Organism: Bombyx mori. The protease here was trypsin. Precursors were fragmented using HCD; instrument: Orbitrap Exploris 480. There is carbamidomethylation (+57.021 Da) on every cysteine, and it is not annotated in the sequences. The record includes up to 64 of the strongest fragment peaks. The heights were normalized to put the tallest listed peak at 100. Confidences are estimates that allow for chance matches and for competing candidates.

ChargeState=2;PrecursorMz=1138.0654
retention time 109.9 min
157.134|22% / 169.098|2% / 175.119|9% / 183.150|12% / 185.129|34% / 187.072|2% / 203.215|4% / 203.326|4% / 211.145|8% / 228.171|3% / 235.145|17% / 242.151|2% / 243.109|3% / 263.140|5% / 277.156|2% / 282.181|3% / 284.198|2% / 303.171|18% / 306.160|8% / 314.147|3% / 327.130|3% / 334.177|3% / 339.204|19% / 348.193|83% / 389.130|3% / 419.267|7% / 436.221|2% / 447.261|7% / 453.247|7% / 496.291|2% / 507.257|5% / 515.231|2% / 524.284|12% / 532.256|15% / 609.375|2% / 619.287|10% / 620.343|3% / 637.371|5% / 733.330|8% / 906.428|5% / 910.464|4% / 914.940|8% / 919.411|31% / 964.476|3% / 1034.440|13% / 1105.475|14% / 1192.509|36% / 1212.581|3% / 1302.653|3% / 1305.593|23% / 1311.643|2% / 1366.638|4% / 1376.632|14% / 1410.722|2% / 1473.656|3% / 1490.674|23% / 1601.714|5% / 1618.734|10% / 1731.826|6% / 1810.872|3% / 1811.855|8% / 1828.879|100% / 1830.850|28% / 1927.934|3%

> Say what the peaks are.
m/z 175.119: y1
m/z 306.160: y2
m/z 532.256: y4
m/z 619.287: y5
m/z 733.330: y6
m/z 919.411: y7
m/z 1034.440: y8
m/z 1105.475: y9
m/z 1192.509: y10
m/z 1305.593: y11
m/z 1376.632: y12
m/z 1490.674: y13
m/z 1618.734: y14
m/z 1731.826: y15
m/z 1828.879: y16
m/z 914.940: y16^2+
m/z 1927.934: y17
m/z 964.476: y17^2+
m/z 185.129: b2
m/z 348.193: b3
m/z 447.261: b4
m/z 515.231: y4-NH3
m/z 1473.656: y13-NH3
m/z 1601.714: y14-NH3
m/z 1810.872: y16-H2O
m/z 1811.855: y16-NH3
m/z 906.428: y16-NH3^2+
m/z 157.134: a2
m/z 419.267: a4
m/z 183.150: PL-CO internal
m/z 187.072: AD internal
m/z 211.145: PL internal
m/z 235.145: YV-CO internal
m/z 242.151: LQ internal
m/z 243.109: QN internal
m/z 263.140: YV internal
m/z 277.156: IY internal
m/z 314.147: QNA internal
m/z 339.204: PLQ internal
m/z 453.247: PLQN internal
m/z 524.284: PLQNA internal
m/z 637.371: PLQNAL internal

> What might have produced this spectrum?
AIYVPLQNALSADWNSPEMR
How sure: high, 99%

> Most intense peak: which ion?
The m/z 1828.879 peak is y16, meaning the last 16 residues (PLQNALSADWNSPEMR), charge 1+.